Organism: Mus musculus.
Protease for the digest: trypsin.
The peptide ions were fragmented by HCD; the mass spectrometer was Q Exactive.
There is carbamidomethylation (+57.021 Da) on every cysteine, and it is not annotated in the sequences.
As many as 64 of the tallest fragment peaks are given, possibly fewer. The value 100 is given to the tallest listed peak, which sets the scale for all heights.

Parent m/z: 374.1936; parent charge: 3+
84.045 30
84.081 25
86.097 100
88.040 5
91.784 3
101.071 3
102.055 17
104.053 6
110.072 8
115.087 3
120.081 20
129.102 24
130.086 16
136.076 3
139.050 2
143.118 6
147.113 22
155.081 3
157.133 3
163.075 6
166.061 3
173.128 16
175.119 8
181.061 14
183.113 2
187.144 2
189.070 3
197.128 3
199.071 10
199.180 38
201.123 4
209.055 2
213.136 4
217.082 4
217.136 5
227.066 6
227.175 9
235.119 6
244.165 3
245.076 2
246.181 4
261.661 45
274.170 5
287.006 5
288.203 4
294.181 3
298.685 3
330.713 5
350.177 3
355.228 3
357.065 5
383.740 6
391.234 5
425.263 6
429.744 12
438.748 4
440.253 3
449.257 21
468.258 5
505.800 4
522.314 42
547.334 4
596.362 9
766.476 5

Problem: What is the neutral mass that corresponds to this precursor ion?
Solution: First m/z − 1.00728, then × 3: 1119.559 Da.

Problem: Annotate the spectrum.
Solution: 147.113 = y1, 294.181 = y2, 391.234 = y3, 547.334 = y4, 274.170 = y4^2, 330.713 = y5^2, 438.748 = y7^2, 245.076 = b2, 129.102 = y1-H2O, 130.086 = y1-NH3, 429.744 = y7-H2O^2, 227.066 = b2-H2O, 102.055 = a1, 217.082 = a2, 84.045 = imm. E-H2O, 84.081 = imm. K-NH3, 86.097 = imm. L/I, 88.040 = imm. D, 120.081 = imm. F

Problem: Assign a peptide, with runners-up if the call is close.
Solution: {"EDESIRPFK": "99%"}

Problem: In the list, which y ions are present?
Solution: y1, y2, y3, y4, y5 and y7.

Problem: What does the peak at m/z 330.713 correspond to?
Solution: Identity of m/z 330.713: y5^2 - the last 5 residues (IRPFK), charge 2+.